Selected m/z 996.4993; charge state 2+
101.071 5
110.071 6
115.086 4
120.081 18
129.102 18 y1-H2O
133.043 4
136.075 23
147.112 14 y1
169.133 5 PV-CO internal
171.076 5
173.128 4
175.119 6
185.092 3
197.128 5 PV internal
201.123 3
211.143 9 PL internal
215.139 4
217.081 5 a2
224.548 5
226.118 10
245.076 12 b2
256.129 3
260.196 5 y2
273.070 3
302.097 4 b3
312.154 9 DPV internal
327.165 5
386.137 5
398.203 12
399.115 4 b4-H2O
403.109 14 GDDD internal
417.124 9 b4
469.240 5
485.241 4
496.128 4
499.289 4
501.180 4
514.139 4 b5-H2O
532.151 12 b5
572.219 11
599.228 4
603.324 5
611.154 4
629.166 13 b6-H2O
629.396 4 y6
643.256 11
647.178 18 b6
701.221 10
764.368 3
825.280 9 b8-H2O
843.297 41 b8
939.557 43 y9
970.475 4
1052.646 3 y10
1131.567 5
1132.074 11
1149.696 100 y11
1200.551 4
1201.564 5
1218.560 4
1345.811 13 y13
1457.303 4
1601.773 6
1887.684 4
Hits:
- DEGDDDPVPLPNVNAAILK: confident, 99%
Modified residues: none
Chemical formula: C86H138N22O32
Calculated mass: 1990.9848 Da
Protein match: S-phase kinase-associated protein 1 (SKP1, P63208)
Species: Homo sapiens
Measured neutral mass: 1990.984 Da

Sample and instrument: The sample was sourced from Homo sapiens. Recorded for this sample: method: strong cation exchange fractionation; extract: strong cation exchange peptide fraction; fraction: SCX fraction 2. Peptides were fragmented with HCD.